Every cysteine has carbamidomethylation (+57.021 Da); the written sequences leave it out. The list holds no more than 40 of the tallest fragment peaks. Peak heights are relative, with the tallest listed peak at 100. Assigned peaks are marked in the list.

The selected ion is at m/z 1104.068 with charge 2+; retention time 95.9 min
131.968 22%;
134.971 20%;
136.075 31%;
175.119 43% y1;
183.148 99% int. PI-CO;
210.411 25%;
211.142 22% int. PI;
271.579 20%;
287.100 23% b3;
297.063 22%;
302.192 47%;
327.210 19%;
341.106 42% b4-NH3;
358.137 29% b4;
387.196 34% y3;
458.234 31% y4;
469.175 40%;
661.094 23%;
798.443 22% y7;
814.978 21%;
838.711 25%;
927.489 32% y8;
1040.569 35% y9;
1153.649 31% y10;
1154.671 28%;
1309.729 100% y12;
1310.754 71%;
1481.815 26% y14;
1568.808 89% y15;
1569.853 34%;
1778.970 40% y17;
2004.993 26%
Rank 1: GNDAAPISGN(deam)GVLIELVQAPDR
ID confidence: 98%
Alternatives: none in contention
Elemental formula: C94H155N27O34
Theoretical neutral mass: 2206.1230 Da
Intensity explained: 60%
Cleavages seen: 13 of 21
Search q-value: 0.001
Protein: VOC domain-containing protein (PHATR_46728, B5Y3L3)
Protein positions: 153-174
Measured neutral mass: 2206.121 Da

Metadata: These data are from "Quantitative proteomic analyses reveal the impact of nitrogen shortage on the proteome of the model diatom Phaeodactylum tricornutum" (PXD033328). Sample origin: Phaeodactylum tricornutum. The sample: strain: Pt1 CCMP2561; material: cells; time: 7 days. The proteins had been digested by trypsin. The instrument was Q Exactive HF, and the fragmentation method was HCD.